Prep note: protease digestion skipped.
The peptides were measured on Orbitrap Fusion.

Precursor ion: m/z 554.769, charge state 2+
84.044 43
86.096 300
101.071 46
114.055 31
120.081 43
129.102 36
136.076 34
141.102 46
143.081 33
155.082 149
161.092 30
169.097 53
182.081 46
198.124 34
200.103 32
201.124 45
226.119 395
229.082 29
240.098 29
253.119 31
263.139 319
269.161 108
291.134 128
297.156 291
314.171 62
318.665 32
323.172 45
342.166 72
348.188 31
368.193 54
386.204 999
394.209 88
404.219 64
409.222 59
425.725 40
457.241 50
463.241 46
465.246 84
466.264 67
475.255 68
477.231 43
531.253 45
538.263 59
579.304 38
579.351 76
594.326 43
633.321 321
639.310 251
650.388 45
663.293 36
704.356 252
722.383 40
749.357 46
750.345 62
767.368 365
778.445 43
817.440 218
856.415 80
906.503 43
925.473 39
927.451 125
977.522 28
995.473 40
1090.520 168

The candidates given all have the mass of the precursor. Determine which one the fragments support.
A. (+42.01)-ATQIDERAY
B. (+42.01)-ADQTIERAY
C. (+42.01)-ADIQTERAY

C = (+42.01)-ADIQTERAY.

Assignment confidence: 0.99
Peak labels: 767.368 y6 | 86.096 immonium L/I | 639.310 y5 | 927.451 b8 | 856.415 b7 | 342.166 b3 | 750.345 y6-NH3 | 314.171 a3 | 538.263 y4 | 409.222 y3 | 749.357 y6-H2O | 101.071 immonium Q | 182.081 y1 | 84.044 immonium E-H2O | 995.473 y8 | 136.076 immonium Y | 114.055 b1 | 253.119 y2 | 229.082 b2